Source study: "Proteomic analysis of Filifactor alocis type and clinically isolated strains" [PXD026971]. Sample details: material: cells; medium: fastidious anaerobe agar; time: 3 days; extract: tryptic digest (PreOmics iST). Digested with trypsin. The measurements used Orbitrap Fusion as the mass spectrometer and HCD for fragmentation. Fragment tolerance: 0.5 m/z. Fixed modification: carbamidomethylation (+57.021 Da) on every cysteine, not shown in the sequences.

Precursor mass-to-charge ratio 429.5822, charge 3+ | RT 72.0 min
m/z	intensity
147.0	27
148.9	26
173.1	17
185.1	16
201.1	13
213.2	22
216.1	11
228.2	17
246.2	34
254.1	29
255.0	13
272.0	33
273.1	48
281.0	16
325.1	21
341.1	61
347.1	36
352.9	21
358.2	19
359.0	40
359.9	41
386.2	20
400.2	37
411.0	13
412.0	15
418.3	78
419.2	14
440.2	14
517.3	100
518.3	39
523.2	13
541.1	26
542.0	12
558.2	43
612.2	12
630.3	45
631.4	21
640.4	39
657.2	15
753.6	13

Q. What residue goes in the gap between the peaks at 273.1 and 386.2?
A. The gap is 113.1, which matches leucine or isoleucine (L/I), residue mass 113.1.

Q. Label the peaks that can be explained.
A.
m/z 147.0: y1
m/z 228.2: y2-H2O
m/z 246.2: y2
m/z 273.1: b3
m/z 347.1: y3
m/z 386.2: b4
m/z 418.3: y4
m/z 419.2: y4 isotope
m/z 517.3: y5
m/z 518.3: y5 isotope
m/z 558.2: b6
m/z 630.3: y6
m/z 631.4: y6 isotope
m/z 657.2: b7

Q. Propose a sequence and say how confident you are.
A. TGNIGDVIVATVK, probability 0.99